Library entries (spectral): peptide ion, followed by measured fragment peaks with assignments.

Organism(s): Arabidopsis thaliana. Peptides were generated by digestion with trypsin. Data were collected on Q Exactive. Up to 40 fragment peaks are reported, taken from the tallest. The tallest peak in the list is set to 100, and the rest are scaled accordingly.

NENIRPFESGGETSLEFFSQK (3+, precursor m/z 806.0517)
1416.6700, 18 y13+ / 1352.6530, 25 / 1330.6016, 56 b12+ / 1255.6318, 16 / 1201.5652, 27 b11+ /
1171.6318, 33 / 1156.5457, 20 / 1144.5483, 25 b10+ / 1139.5701, 27 / 1090.0273, 100 /
1078.0271, 41 y19-H2O++ / 1069.5143, 16 b9-H2O+ / 1030.0114, 28 y18++ / 1000.4852, 46 b8+ / 985.4976, 90 y8+ /
973.4765, 47 y17++ / 964.4879, 19 / 958.4158, 21 / 898.4661, 63 y7+ / 895.4183, 19 y16++ /
800.0510, 22 precursor-H2O+++ / 785.3800, 96 y6+ / 750.8373, 23 b14-H2O++ / 741.8335, 35 / 707.3259, 18 b13-H2O++ /
691.4071, 21 / 665.8074, 35 b12++ / 656.3400, 70 y5+ / 654.4515, 17 / 627.3182, 58 b5+ /
509.2715, 41 y4+ / 362.2014, 55 y3+ / 358.1339, 17 b3+ / 275.1709, 17 y2+ / 244.0922, 45 b2+ /
237.1345, 18 / 226.0824, 19 b2-H2O+ / 216.0973, 33 a2+ / 185.1058, 17 / 147.1117, 18 y1+
Match confidence: near certain

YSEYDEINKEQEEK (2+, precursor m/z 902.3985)
1553.6970, 25 y12+ / 1528.6555, 24 b12+ / 1424.6438, 52 y11+ / 1400.6101, 15 / 1271.5468, 20 b10+ /
1261.5863, 88 y10+ / 1243.5599, 13 / 1146.5596, 53 y9+ / 1017.5194, 51 y8+ / 893.3892, 100 precursor-H2O++ /
820.8646, 94 y13++ / 790.3942, 29 y6+ / 787.2750, 11 b6+ / 777.3529, 65 y12++ / 712.8290, 67 y11++ /
662.2985, 39 y5+ / 658.2299, 19 b5+ / 644.2909, 11 y5-H2O+ / 631.2968, 17 y10++ / 624.2119, 8 /
573.7879, 10 y9++ / 533.2612, 25 y4+ / 515.2175, 13 / 495.1714, 9 internal-SEYD / 458.2954, 12 /
408.1373, 14 internal-EYD / 405.1982, 16 y3+ / 390.1295, 8 internal-EYD-H2O / 387.1884, 15 y3-H2O+ / 380.1439, 35 b3+ /
362.1335, 55 b3-H2O+ / 341.2228, 17 / 276.1548, 31 y2+ / 258.1437, 23 y2-H2O+ / 251.1019, 24 b2+ /
245.0763, 10 internal-DE / 233.0914, 29 b2-H2O+ / 223.1073, 21 a2+ / 217.0812, 9 internal-SE / 147.1125, 17 y1+
Match confidence: near certain

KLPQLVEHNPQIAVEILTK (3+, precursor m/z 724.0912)
1225.7238, 5 y11+ / 1111.6696, 36 y10+ / 1059.5889, 13 b9+ / 1021.5932, 9 y18++ / 998.5256, 12 /
965.0416, 100 y17++ / 956.5314, 14 y17-NH3++ / 946.5438, 5 / 916.5221, 5 y16++ / 905.5236, 5 b16++ /
886.5612, 18 y8+ / 852.4871, 10 y15++ / 848.9739, 14 b15++ / 828.4233, 54 / 818.4141, 17 /
795.9491, 5 y14++ / 785.4274, 5 / 773.4770, 21 y7+ / 728.3801, 11 / 718.4161, 17 precursor-NH3+++ /
702.4378, 7 y6+ / 699.3968, 8 b12++ / 643.6973, 45 y17+++ / 643.3556, 5 / 638.0248, 6 /
630.3240, 11 / 614.3282, 6 / 578.8143, 9 / 556.3401, 29 y10++ / 530.3019, 25 b9++ /
522.2672, 10 / 474.3297, 5 y4+ / 473.2799, 10 b8++ / 409.7101, 12 / 361.2453, 5 y3+ /
339.2025, 9 internal-LPQ / 248.1604, 9 y2+ / 242.1857, 8 b2+ / 226.1183, 14 internal-PQ / 201.0877, 5
Match confidence: near certain

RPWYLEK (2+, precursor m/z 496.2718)
932.4845, 10 / 863.4422, 17 / 845.4257, 100 b6+ / 835.4313, 13 y6+ / 822.4150, 10 /
817.4335, 53 a6+ / 768.4041, 13 / 726.3630, 66 / 725.3621, 25 / 716.3849, 82 b5+ /
698.3220, 12 / 689.3589, 86 / 688.3895, 50 a5+ / 675.3609, 10 / 603.3003, 69 b4+ /
594.2960, 11 / 592.3065, 55 / 575.3060, 26 a4+ / 563.3002, 20 / 562.3012, 12 /
530.2683, 10 / 492.2590, 9 / 487.2594, 26 precursor-H2O++ / 440.2392, 11 b3+ / 424.2189, 9 /
345.1838, 27 / 288.1577, 11 / 283.1400, 9 / 276.1548, 22 y2+ / 258.1435, 33 y2-H2O+ /
251.1494, 25 / 240.1332, 16 / 237.1224, 100 / 234.1231, 9 / 218.1497, 10 /
175.1183, 11 / 166.0605, 9 / 148.0599, 19 / 147.1122, 42 y1+ / 143.1172, 11
Match confidence: near certain